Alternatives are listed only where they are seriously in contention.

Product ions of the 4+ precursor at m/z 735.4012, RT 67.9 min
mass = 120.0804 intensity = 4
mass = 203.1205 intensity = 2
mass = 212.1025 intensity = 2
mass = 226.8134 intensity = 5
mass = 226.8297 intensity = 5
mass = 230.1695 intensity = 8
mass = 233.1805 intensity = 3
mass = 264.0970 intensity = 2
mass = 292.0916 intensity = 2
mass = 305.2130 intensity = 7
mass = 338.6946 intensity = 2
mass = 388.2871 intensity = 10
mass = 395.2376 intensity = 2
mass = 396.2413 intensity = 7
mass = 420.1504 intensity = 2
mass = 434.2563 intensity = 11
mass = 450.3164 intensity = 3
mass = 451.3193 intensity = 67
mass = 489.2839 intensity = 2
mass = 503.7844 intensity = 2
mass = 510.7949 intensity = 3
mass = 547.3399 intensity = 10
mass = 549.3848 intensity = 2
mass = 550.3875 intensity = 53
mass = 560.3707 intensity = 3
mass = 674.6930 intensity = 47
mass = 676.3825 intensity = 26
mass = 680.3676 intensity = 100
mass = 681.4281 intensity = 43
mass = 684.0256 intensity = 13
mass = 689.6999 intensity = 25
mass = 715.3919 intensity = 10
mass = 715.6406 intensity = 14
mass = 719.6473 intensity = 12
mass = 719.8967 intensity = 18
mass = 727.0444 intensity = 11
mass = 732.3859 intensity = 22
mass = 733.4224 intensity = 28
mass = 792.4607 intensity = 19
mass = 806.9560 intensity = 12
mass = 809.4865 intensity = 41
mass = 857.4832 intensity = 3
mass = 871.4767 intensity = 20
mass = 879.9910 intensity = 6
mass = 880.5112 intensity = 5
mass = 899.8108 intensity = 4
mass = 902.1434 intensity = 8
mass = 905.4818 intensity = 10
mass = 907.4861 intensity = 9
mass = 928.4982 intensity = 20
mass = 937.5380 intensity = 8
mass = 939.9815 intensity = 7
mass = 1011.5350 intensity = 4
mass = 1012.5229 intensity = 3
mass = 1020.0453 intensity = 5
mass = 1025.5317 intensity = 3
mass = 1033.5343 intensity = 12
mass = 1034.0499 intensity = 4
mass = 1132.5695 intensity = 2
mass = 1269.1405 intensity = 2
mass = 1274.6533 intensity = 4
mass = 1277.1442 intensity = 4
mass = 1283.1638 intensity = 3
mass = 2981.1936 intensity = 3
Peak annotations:
mz,ion
451.32,y1+
550.39,y2+
681.43,y3+
809.49,y4+
937.54,y6+
434.26,b1+
547.34,b2+
676.38,b3+
792.46,y4-NH3+
120.08,Imm-F
305.21,tag ion
Top hit: (+304.21)-EIELENK(+304.21)FENM(+15.99)GAQMVK(+304.21)
Assignment confidence: high, 99%
Lower-ranked matches: -
PTMs: a TMTpro tag on the N-terminus, a TMTpro tag on K7, oxidation on M11 and a TMTpro tag on K17; Calculated mass: 2937.5762 Da; Explained intensity: 36%; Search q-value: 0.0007; Protein match: Chaperonin GroEL (groEL, Q6MRI1); Species: Bdellovibrio bacteriovorus

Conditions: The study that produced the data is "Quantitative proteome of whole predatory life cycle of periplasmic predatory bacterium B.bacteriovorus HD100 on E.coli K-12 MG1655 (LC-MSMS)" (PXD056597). The sample was prepared from Bdellovibrio bacteriovorus HD100. Proteolysis was carried out with trypsin. Instrument used: Orbitrap Fusion Lumos.